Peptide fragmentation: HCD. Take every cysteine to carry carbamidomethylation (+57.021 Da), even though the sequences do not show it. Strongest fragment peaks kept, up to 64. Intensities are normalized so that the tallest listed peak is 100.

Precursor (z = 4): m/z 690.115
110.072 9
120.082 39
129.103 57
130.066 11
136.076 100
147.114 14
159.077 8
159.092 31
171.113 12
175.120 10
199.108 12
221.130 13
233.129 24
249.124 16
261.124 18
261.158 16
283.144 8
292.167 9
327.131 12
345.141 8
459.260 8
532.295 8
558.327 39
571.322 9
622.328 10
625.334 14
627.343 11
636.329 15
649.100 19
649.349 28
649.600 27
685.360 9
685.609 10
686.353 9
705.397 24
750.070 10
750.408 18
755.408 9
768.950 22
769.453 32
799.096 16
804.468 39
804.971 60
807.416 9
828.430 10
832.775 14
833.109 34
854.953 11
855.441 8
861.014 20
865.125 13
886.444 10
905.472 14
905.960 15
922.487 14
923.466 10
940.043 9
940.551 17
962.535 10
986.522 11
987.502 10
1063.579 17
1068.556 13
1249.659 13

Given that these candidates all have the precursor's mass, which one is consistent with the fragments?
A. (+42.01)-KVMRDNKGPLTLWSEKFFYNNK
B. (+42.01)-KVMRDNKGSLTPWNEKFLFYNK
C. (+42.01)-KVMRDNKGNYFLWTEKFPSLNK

Option: C; peptide: (+42.01)-KVMRDNKGNYFLWTEKFPSLNK. A count of matched b and y ions gives 7 for A, 7 for B and 14 for C.

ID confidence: 99%
Annotation: 120.082 is immonium F; 129.103 is y1-H2O; 136.076 is immonium Y; 147.114 is y1; 159.092 is immonium W; 171.113 is b1; 261.158 is y2; 532.295 is y9^2; 558.327 is y5; 625.334 is y10^2; 685.609 is precursor-H2O^4; 705.397 is y6; 755.408 is y12^2; 828.430 is y13-NH3^2; 833.109 is b20^3; 922.487 is y15^2; 962.535 is y8; 986.522 is y16^2; 1063.579 is y9; 1249.659 is y10